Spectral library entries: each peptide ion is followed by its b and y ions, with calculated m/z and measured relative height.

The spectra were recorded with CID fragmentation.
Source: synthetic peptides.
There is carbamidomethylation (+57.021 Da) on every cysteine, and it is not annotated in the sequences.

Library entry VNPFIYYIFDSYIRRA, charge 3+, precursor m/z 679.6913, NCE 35
214.119 [67] <b2>
571.324 [22] <b5>
734.387 [156] <b6>
790.417 [133] <y12 2+>
863.951 [111] <y13 2+>
912.478 [1000] <y14 2+>
969.499 [67] <y15 2+>

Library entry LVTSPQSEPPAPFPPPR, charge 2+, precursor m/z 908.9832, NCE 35
369.224 [20] <y3>
466.277 [190] <y4>
488.274 [20] <y9 2+>
498.292 [40] <b5>
613.346 [10] <y5>
626.351 [20] <b6>
708.867 [300] <y13 2+>
710.398 [150] <y6>
713.383 [10] <b7>
752.383 [100] <y14 2+>
802.907 [140] <y15 2+>
842.425 [310] <b8>
878.488 [40] <y8>
939.478 [20] <b9>
975.541 [1000] <y9>
1104.584 [50] <y10>
1107.568 [80] <b11>
1191.616 [60] <y11>
1204.621 [20] <b12>
1351.689 [170] <b13>
1416.727 [110] <y13>
1448.742 [10] <b14>
1503.759 [10] <y14>
1604.807 [20] <y15>

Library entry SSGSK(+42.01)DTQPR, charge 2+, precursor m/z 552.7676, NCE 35
175.071 [70] <b2>
245.119 [40] <b5 2+>
272.172 [1000] <y2>
302.632 [20] <b6 2+>
308.656 [30] <y5 2+>
319.125 [100] <b4>
393.709 [100] <y6 2+>
400.230 [220] <y3>
417.185 [10] <b8 2+>
437.225 [220] <y7 2+>
465.712 [720] <b9 2+>
489.230 [130] <b5>
501.278 [320] <y4>
509.252 [170] <y9 2+>
604.257 [160] <b6>
616.305 [530] <y5>
705.305 [100] <b7>
786.410 [210] <y6>
833.364 [560] <b8>
873.442 [80] <y7>
930.464 [200] <y8>

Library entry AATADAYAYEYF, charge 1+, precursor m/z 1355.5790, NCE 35
664.294 [90] <b7>
692.293 [10] <y5>
735.331 [190] <b8>
855.356 [90] <y6>
898.394 [250] <b9>
926.393 [40] <y7>
1027.437 [640] <b10>
1041.420 [20] <y8>
1190.500 [1000] <b11>
1213.505 [30] <y10>